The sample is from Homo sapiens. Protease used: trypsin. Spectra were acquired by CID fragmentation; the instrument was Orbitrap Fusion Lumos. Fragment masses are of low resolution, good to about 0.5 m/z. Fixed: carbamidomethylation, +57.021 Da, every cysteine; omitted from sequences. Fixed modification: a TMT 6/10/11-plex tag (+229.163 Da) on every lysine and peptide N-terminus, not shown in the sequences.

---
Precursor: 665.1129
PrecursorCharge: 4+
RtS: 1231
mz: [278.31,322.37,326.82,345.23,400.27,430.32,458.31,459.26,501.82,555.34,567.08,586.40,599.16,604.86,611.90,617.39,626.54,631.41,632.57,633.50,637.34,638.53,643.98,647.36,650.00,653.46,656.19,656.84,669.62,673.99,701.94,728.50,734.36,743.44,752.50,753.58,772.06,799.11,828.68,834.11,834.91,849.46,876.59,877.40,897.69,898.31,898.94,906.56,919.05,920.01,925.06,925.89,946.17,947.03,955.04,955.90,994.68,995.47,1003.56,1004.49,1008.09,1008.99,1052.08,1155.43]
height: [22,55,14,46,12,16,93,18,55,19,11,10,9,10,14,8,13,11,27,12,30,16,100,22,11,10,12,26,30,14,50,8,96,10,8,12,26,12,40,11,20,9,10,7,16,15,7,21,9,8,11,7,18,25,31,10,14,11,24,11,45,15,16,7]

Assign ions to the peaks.
y3 +PQR	400.27
y5^2 +SR	322.37
y12^2	673.99
y13^3 +R	501.82
y16^2 +PPD	906.56
y16^3	604.86
y17^2 +P	955.04
y17^3	637.34
y18^2 +P	1003.56
y18^3	669.62
y19^3 +P	701.94
y20^3 +P	734.36
b1 +D	345.23
b2 +L	458.31
b3 +P	555.34
b9	1155.43
b17^2	1008.09
b19^3 +SR	753.58
b21^3 +PQ	828.68
a2	430.32
b2 isotope	459.26

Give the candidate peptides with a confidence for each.
DLPPPPPPDRPYSVGAESRPQR (prob. 0.90)

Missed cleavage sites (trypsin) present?
No missed sites.

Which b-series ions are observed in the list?
b1, b2, b3, b9, b17, b19 and b21.

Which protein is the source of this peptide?
E3 ubiquitin-protein ligase CBL (CBL, P22681), residues 541 to 562.

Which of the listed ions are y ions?
y3, y5, y12, y13, y16, y17, y18, y19 and y20.